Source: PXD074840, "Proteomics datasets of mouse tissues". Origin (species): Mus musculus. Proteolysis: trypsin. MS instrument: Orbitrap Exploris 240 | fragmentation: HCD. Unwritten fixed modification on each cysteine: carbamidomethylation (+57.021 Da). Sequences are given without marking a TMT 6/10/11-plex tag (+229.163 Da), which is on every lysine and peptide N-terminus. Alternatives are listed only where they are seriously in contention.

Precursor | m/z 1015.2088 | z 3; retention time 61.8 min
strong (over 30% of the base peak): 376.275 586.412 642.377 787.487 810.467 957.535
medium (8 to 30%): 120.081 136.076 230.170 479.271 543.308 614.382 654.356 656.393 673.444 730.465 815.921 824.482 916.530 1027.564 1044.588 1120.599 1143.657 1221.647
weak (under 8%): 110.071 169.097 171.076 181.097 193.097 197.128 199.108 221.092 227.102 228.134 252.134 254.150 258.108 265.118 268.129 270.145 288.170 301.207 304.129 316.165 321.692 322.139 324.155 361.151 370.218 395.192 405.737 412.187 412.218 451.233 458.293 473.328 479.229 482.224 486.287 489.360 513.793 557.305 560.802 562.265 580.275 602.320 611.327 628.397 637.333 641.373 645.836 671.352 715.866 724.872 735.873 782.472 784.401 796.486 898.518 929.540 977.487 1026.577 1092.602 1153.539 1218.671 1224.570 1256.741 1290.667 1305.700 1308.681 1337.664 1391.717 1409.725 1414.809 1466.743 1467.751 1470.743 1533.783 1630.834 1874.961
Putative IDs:
#1 AGGAGVPAFYTSTGYGTLVQEGGSPIK (prob. 99%)
PTMs: only the fixed ones | Elemental formula: C132[13C]8H217N31[15N]2O42 | Error: -0.7 ppm | Organism: Mus musculus | Measured neutral mass: 3042.605 Da | Residues the ladder does not order: G2-A4, P7-A8, G16-T17
Peak annotations:
F immonium	120.081
Y immonium	136.076
int(PA)	169.097
int(GY-CO)	193.097
int(VP)	197.128
int(GY)	221.092
int(VQ)	228.134
tag ion	230.170
int(GVP)	254.150
int(QE)	258.108
int(YT)	265.118
b1	301.207
int(TGY-H2O)	304.129
int(PAF)	316.165
int(TGY)	322.139
y1	376.275
int(FYT)	412.187
a4	458.293
int(PAFY)	479.229
b4	486.287
y2	489.360
y8-H2O²⁺	513.793
b5	543.308
int(PAFYT)	580.275
y3	586.412
a6	614.382
b6	642.377
y4	673.444
y5	730.465
a8	782.472
y6	787.487
b8	810.467
y7-H2O	898.518
y7	916.530
a9	929.540
b9	957.535
y8-H2O	1026.577
y8-NH3	1027.564
y8	1044.588
a10	1092.602
b10	1120.599
y9	1143.657
b11	1221.647
y10	1256.741
b12-H2O	1290.667
b12	1308.681
b13-H2O	1391.717
b13	1409.725
y12	1414.809
b14	1466.743
b14 13C	1467.751